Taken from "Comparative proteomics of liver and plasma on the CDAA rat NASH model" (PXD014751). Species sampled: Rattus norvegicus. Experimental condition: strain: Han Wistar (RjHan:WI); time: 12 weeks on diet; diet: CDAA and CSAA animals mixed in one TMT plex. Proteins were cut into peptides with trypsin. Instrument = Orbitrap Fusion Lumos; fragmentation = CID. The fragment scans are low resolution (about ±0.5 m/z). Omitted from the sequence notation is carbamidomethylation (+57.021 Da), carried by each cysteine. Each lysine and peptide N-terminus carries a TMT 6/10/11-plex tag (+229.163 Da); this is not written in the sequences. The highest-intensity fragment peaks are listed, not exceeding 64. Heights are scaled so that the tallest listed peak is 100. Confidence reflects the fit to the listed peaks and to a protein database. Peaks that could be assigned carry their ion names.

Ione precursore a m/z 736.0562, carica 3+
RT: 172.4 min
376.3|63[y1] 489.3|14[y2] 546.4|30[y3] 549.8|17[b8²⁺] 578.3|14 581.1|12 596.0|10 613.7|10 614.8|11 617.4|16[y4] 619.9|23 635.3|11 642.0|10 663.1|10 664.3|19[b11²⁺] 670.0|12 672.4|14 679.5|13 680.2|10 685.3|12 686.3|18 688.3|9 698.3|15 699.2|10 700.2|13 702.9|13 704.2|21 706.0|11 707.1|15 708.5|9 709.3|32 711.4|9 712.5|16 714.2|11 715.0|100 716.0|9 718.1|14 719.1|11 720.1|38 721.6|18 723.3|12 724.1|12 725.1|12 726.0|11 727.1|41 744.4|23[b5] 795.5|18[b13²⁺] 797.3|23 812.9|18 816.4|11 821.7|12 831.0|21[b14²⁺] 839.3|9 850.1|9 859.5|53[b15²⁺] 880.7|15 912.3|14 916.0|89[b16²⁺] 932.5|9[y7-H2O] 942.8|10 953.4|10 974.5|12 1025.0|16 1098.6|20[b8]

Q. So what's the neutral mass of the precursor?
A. The m/z less the proton mass (1.00728), all multiplied by 3, is 2205.147 Da.

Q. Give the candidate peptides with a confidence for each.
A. ANTDLPAWSAAM[Oxidation]DAGLK (prob. 0.99)

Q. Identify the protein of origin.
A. Triokinase/FMN cyclase (Tkfc, Q4KLZ6), residues 464 to 480.